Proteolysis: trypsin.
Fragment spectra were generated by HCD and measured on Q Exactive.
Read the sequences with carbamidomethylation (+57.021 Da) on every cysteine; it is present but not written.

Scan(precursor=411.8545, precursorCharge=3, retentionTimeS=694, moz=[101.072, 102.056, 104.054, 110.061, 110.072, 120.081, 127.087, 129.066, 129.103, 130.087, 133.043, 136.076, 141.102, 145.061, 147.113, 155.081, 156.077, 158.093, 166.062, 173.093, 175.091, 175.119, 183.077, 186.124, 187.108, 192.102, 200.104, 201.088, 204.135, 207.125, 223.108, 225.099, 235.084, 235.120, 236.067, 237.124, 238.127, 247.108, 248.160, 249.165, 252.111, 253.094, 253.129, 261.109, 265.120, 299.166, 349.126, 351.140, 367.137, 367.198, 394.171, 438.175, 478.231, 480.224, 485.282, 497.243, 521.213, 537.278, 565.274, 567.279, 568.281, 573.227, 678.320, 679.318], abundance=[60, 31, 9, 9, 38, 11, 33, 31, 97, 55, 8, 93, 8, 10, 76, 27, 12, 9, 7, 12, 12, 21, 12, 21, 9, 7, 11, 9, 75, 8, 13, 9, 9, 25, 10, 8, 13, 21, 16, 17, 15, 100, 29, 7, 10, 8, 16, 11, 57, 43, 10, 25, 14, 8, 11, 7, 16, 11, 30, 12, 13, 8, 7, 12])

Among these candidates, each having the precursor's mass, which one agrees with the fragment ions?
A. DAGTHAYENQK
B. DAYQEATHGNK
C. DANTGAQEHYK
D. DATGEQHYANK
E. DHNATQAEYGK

Option E, DHNATQAEYGK. Number of matched b and y ions: 1 for A, 1 for B, 1 for C, 1 for D and 7 for E.

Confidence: very strong, 99%
Peak annotations: 101.072 imm. Q; 102.056 imm. E; 110.072 imm. H; 129.103 y1-H2O; 130.087 y1-NH3; 136.076 imm. Y; 147.113 y1; 155.081 int. AT-H2O; 173.093 int. AT; 183.077 int. AE-H2O; 186.124 y2-H2O; 187.108 y2-NH3; 200.104 int. QA; 201.088 int. AE; 204.135 y2; 225.099 a2; 235.084 b2-H2O; 252.111 int. HN; 253.094 b2; 261.109 b5-H2O 2+; 349.126 b3-H2O; 367.137 b3; 367.198 y3; 438.175 b4; 478.231 y4-H2O; 521.213 b5-H2O; 567.279 y5